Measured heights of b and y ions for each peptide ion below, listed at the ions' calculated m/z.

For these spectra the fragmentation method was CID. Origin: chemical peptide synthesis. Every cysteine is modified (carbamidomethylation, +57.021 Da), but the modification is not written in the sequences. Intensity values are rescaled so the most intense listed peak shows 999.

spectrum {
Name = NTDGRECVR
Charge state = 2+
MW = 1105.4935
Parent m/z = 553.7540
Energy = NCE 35
175.1190  60 "y1"; 216.0979  20 "b2"; 274.1874  20 "y2"; 331.1248  10 "b3"; 360.1845  20 "y5 2+"; 388.6952  999 "y6 2+"; 417.1640  20 "b7 2+"; 434.2180  80 "y3"; 446.2087  70 "y7 2+"; 466.6982  20 "b8 2+"
496.7325  50 "y8 2+"; 544.2474  390 "b5"; 563.2606  70 "y4"; 673.2900  50 "b6"; 833.3206  30 "b7"; 932.3890  80 "b8"
}

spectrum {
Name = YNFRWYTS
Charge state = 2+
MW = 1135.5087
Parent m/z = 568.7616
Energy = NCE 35
207.0975  150 "y2"; 278.1135  120 "b2"; 370.1609  40 "y3"; 425.1819  50 "b3"; 465.7165  50 "b6 2+"; 487.2299  20 "y7 2+"; 516.2404  999 "b7 2+"; 556.2402  110 "y4"; 581.2831  110 "b4"; 712.3413  70 "y5"
767.3624  130 "b5"; 859.4097  290 "y6"; 930.4257  549 "b6"; 973.4526  40 "y7"; 1031.4734  90 "b7"
}

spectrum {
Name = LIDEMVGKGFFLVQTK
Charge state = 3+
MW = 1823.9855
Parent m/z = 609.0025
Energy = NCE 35
227.1754  20 "b2"; 248.1605  120 "y2"; 294.6894  40 "y5 2+"; 342.2024  40 "b3"; 368.2236  260 "y6 2+"; 376.2191  310 "y3"; 441.7578  200 "y7 2+"; 443.7388  50 "b8 2+"; 470.2686  100 "y8 2+"; 471.2449  40 "b4"
472.2495  60 "b9 2+"; 475.2875  999 "y4"; 534.3160  100 "y9 2+"; 545.7837  390 "b10 2+"; 562.8268  50 "y10 2+"; 588.3715  749 "y5"; 602.2854  30 "b5"; 619.3179  190 "b11 2+"; 675.8599  719 "b12 2+"; 677.8812  30 "y12 2+"
701.3538  90 "b6"; 725.3942  450 "b13 2+"; 735.4399  589 "y6"; 742.4025  20 "y13 2+"; 758.3753  20 "b7"; 789.4235  350 "b14 2+"; 799.9160  40 "y14 2+"; 839.9473  200 "b15 2+"; 856.4580  30 "y15 2+"; 882.5084  80 "y7"
886.4703  70 "b8"; 939.5298  60 "y8"; 943.4918  210 "b9"; 1090.5602  150 "b10"; 1124.6462  30 "y10"; 1223.7147  20 "y11"; 1237.6285  50 "b11"; 1350.7126  10 "b12"
}

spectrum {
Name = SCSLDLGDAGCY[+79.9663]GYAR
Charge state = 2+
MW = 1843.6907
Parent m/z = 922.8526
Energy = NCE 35
335.1020  30 "b3"; 409.2194  40 "y3"; 448.1860  30 "b4"; 466.2408  110 "y4"; 499.1835  40 "y8 2+"; 563.2130  140 "b5"; 585.2077  30 "y10 2+"; 641.7498  50 "y11 2+"; 676.2971  160 "b6"; 699.2632  50 "y12 2+"
709.2705  140 "y5"; 733.3185  80 "b7"; 755.8052  70 "y13 2+"; 799.3213  230 "y14 2+"; 848.3455  210 "b8"; 869.3011  130 "y6"; 879.3366  100 "y15 2+"; 926.3226  40 "y7"; 976.4041  40 "b10"; 997.3597  380 "y8"
1112.3867  220 "y9"; 1136.4347  40 "b11"; 1169.4082  999 "y10"; 1282.4922  380 "y11"; 1379.4644  60 "b12"; 1397.5192  280 "y12"; 1436.4858  20 "b13"; 1510.6033  50 "y13"; 1597.6353  50 "y14"; 1599.5492  30 "b14"
1670.5863  40 "b15"
}

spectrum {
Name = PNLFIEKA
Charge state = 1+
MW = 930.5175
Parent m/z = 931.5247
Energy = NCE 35
325.1870  300 "b3"; 347.1925  20 "y3"; 460.2766  130 "y4"; 472.2554  569 "b4"; 585.3395  559 "b5"; 607.3450  120 "y5"; 714.3821  939 "b6"; 720.4291  80 "y6"; 834.4720  20 "y7"; 842.4771  999 "b7"
}

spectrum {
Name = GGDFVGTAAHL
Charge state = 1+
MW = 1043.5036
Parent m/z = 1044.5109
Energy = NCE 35
340.1979  40 "y3"; 411.2350  40 "y4"; 476.2140  40 "b5"; 512.2827  60 "y5"; 533.2354  20 "b6"; 569.3042  220 "y6"; 634.2831  10 "b7"; 668.3726  60 "y7"; 705.3203  70 "b8"; 776.3574  170 "b9"
815.4410  410 "y8"; 913.4163  999 "b10"; 930.4680  60 "y9"
}

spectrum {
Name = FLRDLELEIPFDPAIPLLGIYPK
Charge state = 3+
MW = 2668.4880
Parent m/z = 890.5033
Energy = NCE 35
407.2289  50 "y3"; 450.7813  50 "y8 2+"; 507.3233  20 "y9 2+"; 508.7742  50 "b8 2+"; 565.3162  100 "b9 2+"; 577.3344  60 "y5"; 591.3683  200 "y11 2+"; 613.8426  20 "b10 2+"; 645.3719  10 "b5"; 648.8817  30 "y12 2+"
687.3768  20 "b11 2+"; 690.4185  30 "y6"; 744.8903  100 "b12 2+"; 770.9423  699 "y14 2+"; 774.4145  60 "b6"; 793.4167  20 "b13 2+"; 803.5026  20 "y7"; 827.4844  140 "y15 2+"; 828.9352  230 "b14 2+"; 900.5553  679 "y8"
948.5477  10 "y17 2+"; 990.5457  30 "b17 2+"; 1013.6394  70 "y9"; 1016.5411  220 "b8"; 1047.0878  70 "b18 2+"; 1069.6110  10 "y19 2+"; 1075.5984  40 "b19 2+"; 1084.6765  40 "y10"; 1129.6252  999 "b9"; 1132.1405  150 "b20 2+"
1181.7292  450 "y11"; 1213.6721  70 "b21 2+"; 1296.7562  90 "y12"; 1373.7463  30 "b11"; 1443.8246  30 "y13"; 1488.7733  110 "b12"; 1540.8773  180 "y14"; 1769.9473  20 "b15"
}